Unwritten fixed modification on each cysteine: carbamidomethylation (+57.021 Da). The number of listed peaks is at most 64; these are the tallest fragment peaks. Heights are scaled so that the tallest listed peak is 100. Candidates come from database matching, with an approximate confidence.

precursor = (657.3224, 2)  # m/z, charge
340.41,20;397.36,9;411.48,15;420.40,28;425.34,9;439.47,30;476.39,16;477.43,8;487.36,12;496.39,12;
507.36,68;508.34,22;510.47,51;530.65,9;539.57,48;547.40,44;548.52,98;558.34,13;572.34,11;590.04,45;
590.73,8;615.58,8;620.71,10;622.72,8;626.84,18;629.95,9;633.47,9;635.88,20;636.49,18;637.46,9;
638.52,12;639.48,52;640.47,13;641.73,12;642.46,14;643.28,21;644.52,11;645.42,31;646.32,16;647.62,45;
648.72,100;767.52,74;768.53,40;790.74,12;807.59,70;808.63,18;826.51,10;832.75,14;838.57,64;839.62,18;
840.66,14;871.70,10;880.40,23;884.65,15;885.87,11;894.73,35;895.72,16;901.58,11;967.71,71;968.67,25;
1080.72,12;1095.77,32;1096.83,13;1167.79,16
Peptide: AFQEALFSDASK
Confidence: 99%
Chemical formula: C59H88N14O20
Calculated monoisotopic mass: 1312.6299 Da
Mass error: +0.2 ppm
Bonds covered: 8 of 11
Precursor neutral mass: 1312.630 Da
Assigned peaks: {"y4": 420.40, "b4": 476.39, "y5": 507.36, "y5 iso1": 508.34, "b5": 547.40, "y10^2": 548.52, "y6-H2O": 636.49, "b6-H2O": 642.46, "p-H2O^2": 648.72, "y7": 767.52, "y7 iso1": 768.53, "b7": 807.59, "b7 iso1": 808.63, "y8": 838.57, "y8 iso1": 839.62, "b8": 894.73, "b8 iso1": 895.72, "y9": 967.71, "y9 iso1": 968.67, "b10": 1080.72, "y10": 1095.77, "y10 iso1": 1096.83, "b11": 1167.79}

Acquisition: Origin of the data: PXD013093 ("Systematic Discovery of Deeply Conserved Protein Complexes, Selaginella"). The sample analysed here came from Selaginella moellendorffii. Recorded for this sample: run type: fraction series; material: green tissue; extract: native protein extract, size exclusion chromatography; fraction: SEC fraction 30. Digestion: trypsin. Instrument | Orbitrap Fusion Lumos. Fragment tolerance: 0.5 m/z.